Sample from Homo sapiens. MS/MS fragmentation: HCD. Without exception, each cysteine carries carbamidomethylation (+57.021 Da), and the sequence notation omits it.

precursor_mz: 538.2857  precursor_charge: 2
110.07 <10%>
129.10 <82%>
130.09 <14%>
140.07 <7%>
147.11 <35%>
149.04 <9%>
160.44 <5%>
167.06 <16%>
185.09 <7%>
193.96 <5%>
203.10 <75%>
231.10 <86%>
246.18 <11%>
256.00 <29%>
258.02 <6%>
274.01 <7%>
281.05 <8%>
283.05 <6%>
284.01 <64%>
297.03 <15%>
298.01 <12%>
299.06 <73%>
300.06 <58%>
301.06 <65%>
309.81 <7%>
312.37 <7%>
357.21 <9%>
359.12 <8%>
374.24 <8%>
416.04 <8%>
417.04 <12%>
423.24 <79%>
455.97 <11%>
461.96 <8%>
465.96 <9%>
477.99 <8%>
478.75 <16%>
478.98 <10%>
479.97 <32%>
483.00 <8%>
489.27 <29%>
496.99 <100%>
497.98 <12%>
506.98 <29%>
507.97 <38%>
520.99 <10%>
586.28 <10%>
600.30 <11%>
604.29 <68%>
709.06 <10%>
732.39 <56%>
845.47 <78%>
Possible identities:
#1 TELKDDQVK - 0.99
Mods: none | Formula: C45H78N12O18 | Monoisotopic mass: 1074.5557 Da | Matched intensity: 48% | Cleavages seen: 7 of 8 | Observed mass: 1074.557 Da | Stretches of unproven order: T1-E2
Fragment annotation: 129.10 y1-H2O, 130.09 y1-NH3, 147.11 y1, 203.10 a2, 231.10 b2, 246.18 y2, 357.21 y3-NH3, 359.12 int(DDQ), 374.24 y3, 423.24 y7(2+), 478.75 y8-H2O(2+), 489.27 y4, 586.28 y5-H2O, 604.29 y5, 732.39 y6, 845.47 y7